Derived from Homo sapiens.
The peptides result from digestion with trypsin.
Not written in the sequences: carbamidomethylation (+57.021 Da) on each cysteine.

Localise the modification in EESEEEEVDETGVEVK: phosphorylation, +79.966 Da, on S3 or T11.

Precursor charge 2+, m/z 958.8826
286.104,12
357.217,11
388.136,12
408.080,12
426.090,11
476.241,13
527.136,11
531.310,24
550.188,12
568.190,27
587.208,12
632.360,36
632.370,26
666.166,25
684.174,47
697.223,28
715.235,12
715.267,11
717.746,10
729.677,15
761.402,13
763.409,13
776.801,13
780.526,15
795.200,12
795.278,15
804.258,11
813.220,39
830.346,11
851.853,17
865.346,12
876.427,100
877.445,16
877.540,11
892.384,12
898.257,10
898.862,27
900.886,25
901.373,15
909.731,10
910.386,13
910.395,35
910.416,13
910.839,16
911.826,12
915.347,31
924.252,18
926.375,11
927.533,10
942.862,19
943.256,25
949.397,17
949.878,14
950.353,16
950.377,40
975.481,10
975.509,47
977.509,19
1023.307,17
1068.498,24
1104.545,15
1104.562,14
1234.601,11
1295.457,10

For b5 at 684.174, y8 at 876.427 and y9 at 975.509, S3 gives a match and placement on T11 gives none. The modification resides on S3; written in full, EES(+79.97)EEEEVDETGVEVK.

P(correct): 0.99
Fragment annotation: 357.22 is y3-H2O, 388.14 is int. EEE, 408.08 is b3-H2O, 426.09 is b3, 531.31 is y5, 632.36 is y6, 666.17 is b5-H2O, 684.17 is b5, 715.24 is b6-H3PO4, 761.40 is y7, 795.20 is b6-H2O, 813.22 is b6, 876.43 is y8, 924.25 is b7-H2O, 949.88 is prec-H2O 2+, 950.38 is prec-NH3 2+, 975.51 is y9, 1023.31 is b8-H2O, 1104.55 is y10